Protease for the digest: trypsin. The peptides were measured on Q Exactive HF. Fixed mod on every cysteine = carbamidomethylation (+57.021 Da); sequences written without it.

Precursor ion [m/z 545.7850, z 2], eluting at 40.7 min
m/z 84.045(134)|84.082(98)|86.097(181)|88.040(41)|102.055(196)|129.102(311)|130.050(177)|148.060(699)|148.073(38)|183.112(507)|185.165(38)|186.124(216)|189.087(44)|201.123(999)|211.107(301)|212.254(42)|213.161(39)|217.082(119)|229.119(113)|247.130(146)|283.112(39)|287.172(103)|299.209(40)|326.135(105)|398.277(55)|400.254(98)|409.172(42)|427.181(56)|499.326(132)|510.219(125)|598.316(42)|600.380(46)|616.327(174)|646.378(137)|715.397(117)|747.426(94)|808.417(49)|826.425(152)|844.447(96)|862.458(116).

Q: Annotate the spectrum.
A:
* 148.06 = y1
* 247.13 = y2
* 646.38 = y6
* 747.43 = y7
* 862.46 = y8
* 229.12 = b2
* 844.45 = b8
* 130.05 = y1-H2O
* 211.11 = b2-H2O
* 326.14 = b3-H2O
* 427.18 = b4-H2O
* 826.43 = b8-H2O
* 102.06 = a1
* 201.12 = a2
* 185.17 = LV-CO internal
* 186.12 = GK internal
* 189.09 = DT-CO internal
* 213.16 = LV internal
* 217.08 = DT internal
* 287.17 = TGK internal
* 299.21 = GKL internal
* 398.28 = GKLV internal
* 400.25 = TGKL internal
* 84.05 = imm(E-H2O)
* 84.08 = imm(K-NH3)
* 86.10 = imm(L/I)
* 88.04 = imm(D)

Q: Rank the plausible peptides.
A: EVDTTGKLVE (confidence 99%)

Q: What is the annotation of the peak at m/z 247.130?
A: Assignment for m/z 247.130: y2, i.e. the last 2 residues (VE), charge 1+.

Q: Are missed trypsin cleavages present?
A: Missed cleavage count: 1; located after K7.

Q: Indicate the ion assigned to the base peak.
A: The m/z 201.123 peak is a2, meaning the first 2 residues (EV), charge 1+, minus CO.

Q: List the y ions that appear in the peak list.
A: y1, y2, y6, y7 and y8.